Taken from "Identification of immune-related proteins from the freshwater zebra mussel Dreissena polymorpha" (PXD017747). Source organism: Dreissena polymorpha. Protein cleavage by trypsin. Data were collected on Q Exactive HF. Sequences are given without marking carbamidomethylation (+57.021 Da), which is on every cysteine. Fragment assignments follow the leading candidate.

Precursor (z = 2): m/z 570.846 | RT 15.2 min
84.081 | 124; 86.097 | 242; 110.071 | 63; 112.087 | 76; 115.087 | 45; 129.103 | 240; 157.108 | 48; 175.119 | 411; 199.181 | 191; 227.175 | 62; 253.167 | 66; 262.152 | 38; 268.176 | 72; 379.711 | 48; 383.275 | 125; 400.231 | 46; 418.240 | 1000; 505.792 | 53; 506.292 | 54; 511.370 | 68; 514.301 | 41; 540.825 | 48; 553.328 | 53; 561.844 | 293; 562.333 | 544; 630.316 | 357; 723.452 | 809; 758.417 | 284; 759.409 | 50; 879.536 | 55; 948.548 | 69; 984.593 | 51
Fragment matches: 84.081 (immonium K-NH3); 86.097 (immonium L/I); 112.087 (immonium R-NH3); 157.108 (y1-H2O); 175.119 (y1); 199.181 (a2); 227.175 (b2); 262.152 (y2); 379.711 (y7²⁺); 383.275 (b3); 400.231 (y4-H2O); 418.240 (y4); 505.792 (y9-NH3²⁺); 506.292 (y9-NH3²⁺+i); 511.370 (b4); 514.301 (y9²⁺); 561.844 (precursor-H2O²⁺); 562.333 (precursor-NH3²⁺); 630.316 (y6); 723.452 (b6); 758.417 (y7); 879.536 (b8); 948.548 (b9-H2O)
Call: ILRKPDGVSR, secure
Bond coverage: 7 of 9
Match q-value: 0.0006
Protein match: RRM domain-containing protein (DPMN_063662, A0A9D4CAY4)
Residues: 150-159
Precursor neutral mass: 1139.677 Da
Stretches of unproven order: P5-D6, G7-V8